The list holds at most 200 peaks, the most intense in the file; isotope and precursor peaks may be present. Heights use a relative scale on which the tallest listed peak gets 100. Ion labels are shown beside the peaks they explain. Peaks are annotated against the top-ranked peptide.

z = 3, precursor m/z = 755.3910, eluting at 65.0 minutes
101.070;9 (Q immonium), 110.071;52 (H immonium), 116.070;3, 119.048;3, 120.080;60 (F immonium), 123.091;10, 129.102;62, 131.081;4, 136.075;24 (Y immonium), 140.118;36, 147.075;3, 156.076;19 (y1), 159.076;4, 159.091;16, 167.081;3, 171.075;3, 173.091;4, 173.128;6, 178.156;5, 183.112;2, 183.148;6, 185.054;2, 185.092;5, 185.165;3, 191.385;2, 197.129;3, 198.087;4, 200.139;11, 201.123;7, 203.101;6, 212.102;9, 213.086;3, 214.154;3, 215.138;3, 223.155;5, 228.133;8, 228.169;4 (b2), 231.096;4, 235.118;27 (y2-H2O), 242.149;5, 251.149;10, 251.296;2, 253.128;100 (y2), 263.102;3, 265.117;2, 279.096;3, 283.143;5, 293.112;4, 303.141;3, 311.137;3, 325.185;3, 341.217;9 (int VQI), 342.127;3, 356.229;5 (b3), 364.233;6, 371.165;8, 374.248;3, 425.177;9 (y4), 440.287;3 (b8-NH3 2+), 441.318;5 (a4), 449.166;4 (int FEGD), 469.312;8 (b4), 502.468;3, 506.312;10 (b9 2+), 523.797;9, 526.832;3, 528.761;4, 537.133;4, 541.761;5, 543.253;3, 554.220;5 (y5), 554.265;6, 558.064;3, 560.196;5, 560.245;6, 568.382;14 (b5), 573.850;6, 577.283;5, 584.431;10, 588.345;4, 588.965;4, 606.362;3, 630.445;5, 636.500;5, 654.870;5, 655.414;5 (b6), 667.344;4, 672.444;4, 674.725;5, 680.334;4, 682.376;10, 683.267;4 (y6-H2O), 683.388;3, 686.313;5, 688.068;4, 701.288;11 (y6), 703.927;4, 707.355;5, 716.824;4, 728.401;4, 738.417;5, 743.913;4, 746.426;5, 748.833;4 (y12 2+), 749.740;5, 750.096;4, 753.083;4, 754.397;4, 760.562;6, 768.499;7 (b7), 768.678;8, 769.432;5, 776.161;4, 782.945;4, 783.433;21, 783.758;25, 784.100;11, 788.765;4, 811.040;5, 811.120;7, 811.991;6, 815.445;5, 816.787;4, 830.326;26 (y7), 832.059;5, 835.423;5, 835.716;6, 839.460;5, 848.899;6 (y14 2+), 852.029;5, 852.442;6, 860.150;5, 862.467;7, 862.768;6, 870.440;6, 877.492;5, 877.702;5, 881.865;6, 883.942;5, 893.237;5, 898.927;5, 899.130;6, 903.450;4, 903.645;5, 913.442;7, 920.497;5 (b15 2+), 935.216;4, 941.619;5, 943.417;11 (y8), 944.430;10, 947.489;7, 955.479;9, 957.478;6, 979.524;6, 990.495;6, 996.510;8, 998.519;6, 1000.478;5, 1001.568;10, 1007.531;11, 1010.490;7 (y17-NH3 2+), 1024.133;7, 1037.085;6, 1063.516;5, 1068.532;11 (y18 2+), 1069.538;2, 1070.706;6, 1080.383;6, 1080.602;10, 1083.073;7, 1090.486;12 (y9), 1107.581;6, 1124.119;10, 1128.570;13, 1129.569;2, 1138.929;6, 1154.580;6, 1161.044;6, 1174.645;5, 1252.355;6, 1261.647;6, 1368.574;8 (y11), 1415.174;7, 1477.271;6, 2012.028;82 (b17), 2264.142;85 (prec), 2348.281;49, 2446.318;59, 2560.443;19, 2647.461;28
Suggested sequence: KVQIVSIKDYFLEFEGDPH, probability 99%
PTMs: none | Theoretical neutral mass: 2263.1525 Da | Precursor error: -0.6 ppm | Explained intensity: 37% | Bonds covered: 17 of 18 | From protein: G protein subunit alpha 13 (GNA13, G5E6P3) | Location: 299-317 | Species: Bos taurus | Neutral mass: 2263.151 Da

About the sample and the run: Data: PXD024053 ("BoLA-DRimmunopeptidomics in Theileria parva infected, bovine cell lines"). Sample from Bos taurus. Peptides analyzed as is, no protease digest.